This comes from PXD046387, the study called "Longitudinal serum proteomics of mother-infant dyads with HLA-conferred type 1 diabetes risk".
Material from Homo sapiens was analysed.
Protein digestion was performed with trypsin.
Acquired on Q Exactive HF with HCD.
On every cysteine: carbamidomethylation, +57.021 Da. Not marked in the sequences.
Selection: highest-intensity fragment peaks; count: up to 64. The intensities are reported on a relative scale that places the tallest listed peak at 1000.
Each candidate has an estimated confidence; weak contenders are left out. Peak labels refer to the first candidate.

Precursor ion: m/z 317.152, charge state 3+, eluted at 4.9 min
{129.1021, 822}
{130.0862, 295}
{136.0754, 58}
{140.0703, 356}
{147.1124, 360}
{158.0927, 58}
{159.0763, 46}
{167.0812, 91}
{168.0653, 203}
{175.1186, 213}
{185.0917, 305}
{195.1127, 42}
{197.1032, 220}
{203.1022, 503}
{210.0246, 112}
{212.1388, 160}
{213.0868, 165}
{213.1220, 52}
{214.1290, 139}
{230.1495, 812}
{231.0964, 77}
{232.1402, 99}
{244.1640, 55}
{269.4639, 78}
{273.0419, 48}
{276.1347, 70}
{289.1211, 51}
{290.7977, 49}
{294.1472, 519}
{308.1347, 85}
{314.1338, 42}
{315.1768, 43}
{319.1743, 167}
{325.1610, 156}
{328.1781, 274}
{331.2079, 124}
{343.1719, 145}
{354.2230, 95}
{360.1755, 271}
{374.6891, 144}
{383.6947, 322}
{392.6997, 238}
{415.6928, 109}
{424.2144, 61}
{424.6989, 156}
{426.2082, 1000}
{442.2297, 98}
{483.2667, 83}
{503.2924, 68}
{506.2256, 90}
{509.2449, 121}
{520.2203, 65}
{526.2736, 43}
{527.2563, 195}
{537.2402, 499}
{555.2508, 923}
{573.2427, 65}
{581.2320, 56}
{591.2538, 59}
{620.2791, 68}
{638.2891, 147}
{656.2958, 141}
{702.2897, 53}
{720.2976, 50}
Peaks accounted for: 147.1124 (y(1) +K), 294.1472 (y(2) +M[+15.9949]), 506.2256 (y(4) +PD), 360.1755 (y(6)^2+ +GR), 424.6989 (y(7)^2+ +E), 231.0964 (b(2) +TE), 656.2958 (b(6)), 129.1021 (y(1)-H2O), 130.0862 (y(1)-NH3), 230.1495 (y(2)-CH4SO), 276.1347 (y(2)-H2O), 442.2297 (y(4)-CH4SO), 328.1781 (y(6)-CH4SO^2+), 392.6997 (y(7)-CH4SO^2+), 415.6928 (y(7)-H2O^2+), 213.0868 (b(2)-H2O), 426.2082 (b(4)-H2O), 638.2891 (b(6)-H2O), 203.1022 (a(2)), 325.1610 (internal EGR-H2O), 343.1719 (internal EGR)
Top hit: TEGRPDM[+15.9949]K
P(correct): 99%
Also possible: none found
Mods: oxidation on M7; Molecular formula: C37H64N12O15S; Calculated mass: 948.4335 Da; Matched intensity: 52%; Backbone bonds with an ion: 5 of 7; Protein: Apolipoprotein M (APOM, O95445); Residues: 113-120; Precursor neutral mass: 948.434 Da